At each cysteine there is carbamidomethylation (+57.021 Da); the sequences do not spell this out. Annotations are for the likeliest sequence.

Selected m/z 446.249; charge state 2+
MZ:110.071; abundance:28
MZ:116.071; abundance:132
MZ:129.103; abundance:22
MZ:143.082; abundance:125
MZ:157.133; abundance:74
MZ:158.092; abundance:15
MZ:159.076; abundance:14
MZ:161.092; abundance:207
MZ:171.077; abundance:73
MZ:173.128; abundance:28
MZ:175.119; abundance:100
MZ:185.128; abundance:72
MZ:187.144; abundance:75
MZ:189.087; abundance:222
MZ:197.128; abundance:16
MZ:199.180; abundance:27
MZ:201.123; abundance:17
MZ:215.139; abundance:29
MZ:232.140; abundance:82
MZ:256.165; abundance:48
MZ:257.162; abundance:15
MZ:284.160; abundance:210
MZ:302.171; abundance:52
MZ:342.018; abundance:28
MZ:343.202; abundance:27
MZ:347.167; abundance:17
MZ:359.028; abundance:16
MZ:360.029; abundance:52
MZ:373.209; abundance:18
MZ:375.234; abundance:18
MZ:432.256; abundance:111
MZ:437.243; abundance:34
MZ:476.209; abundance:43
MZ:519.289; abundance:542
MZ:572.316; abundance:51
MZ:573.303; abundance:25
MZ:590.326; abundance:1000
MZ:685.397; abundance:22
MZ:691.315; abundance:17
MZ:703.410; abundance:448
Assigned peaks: y1 175.119; y3 375.234; y4 432.256; y5 519.289; y6 590.326; y7 703.410; b2 189.087; b3 302.171; b4 373.209; y1-NH3 158.092; y2-NH3 257.162; y6-H2O 572.316; y6-NH3 573.303; y7-H2O 685.397; y7-H2O^2 343.202; b2-H2O 171.077; b3-H2O 284.160; a2 161.092; parent-H2O^2 437.243; IA-CO internal 157.133; AS internal 159.076; TV-CO internal 173.128; IA internal 185.128; TI-CO internal 187.144; TI-H2O internal 197.128; TV internal 201.123; TI internal 215.139
Interpretation: STIASGTVR
ID confidence: 99%
Lower-ranked matches: none close
Molecular formula: C36H66N12O14
Calculated mass: 890.4821 Da
Backbone bonds with an ion: 6 of 8
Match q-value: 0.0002
From protein: Large ribosomal subunit protein bL31 (rpmE, D6B6T8)
Stretches of unproven order: S1-T2, T7-V8

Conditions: Proteins were proteolysed with trypsin. Instrument = Orbitrap Exploris 480; fragmentation = HCD.